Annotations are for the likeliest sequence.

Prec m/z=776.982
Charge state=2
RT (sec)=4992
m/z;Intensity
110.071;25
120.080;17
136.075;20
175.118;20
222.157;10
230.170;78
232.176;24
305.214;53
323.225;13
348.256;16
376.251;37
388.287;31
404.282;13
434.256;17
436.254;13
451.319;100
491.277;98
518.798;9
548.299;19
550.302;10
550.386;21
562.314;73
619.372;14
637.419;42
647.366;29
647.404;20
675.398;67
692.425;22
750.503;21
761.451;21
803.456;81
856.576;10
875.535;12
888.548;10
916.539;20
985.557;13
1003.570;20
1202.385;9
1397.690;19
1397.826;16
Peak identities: 305.214 is intact tag; 348.256 is a1; 376.251 is b1; 451.319 is y1; 491.277 is b2; 550.386 is y2; 562.314 is b3; 637.419 is y3; 647.404 is a4; 675.398 is b4; 750.503 is y4; 803.456 is b5; 888.548 is a6; 916.539 is b6; 985.557 is b7-H2O; 1003.570 is b7
Proposed peptide: [TMTpro]-ADALQLSVK[TMTpro]
Probability correct: 0.99
Not ruled out: nothing close
Monoisotopic mass: 1551.9481 Da
Matched intensity: 59%
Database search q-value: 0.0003
Species: Mus musculus
Order not fixed by the main ion series: none

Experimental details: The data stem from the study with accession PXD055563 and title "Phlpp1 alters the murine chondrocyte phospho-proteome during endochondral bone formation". The sample is from Mus musculus. The sample: material: chondrocytes; extract: total protein (unenriched); fraction: 10. Digest: trypsin. Instrument | Orbitrap Fusion Lumos.